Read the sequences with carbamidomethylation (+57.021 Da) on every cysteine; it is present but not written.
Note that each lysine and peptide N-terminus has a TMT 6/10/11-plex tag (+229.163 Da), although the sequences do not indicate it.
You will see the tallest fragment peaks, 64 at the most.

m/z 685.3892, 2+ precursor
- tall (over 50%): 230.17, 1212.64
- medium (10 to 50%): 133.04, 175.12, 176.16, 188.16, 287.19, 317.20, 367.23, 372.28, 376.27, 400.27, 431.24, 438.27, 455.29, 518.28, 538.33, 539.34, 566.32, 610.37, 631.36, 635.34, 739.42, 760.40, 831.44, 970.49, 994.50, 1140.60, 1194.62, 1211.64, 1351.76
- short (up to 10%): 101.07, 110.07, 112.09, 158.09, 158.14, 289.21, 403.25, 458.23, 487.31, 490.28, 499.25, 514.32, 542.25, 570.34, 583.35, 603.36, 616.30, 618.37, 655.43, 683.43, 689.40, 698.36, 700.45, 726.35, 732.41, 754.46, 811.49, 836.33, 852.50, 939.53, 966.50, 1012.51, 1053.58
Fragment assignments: 230.17 is intact tag, 760.40 is b5, 376.27 is y1, 610.37 is y3, 831.44 is b6, 539.34 is y2, 739.42 is y4, 518.28 is b3, 631.36 is b4, 317.20 is b1, 994.50 is b7, 431.24 is b2, 603.36 is a4, 939.53 is y6, 852.50 is y5, 732.41 is a5, 1053.58 is y7, 490.28 is a3, 289.21 is a1, 966.50 is a7, 403.25 is a2
Plausible peptides:
1. SNSLEAYK	0.99
Modified residues: only the fixed ones | Elemental formula: C55[13C]8H102N12[15N]2O19 | Calculated mass: 1368.7655 Da | Intensity explained: 38% | Bonds covered: 7 of 7 | Precursor neutral mass: 1368.764 Da | Order not shown by the fragments: none

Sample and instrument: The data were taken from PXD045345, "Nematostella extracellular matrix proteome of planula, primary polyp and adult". Origin (species): Nematostella vectensis. Cleavage enzyme: trypsin. Which instrument? Q Exactive.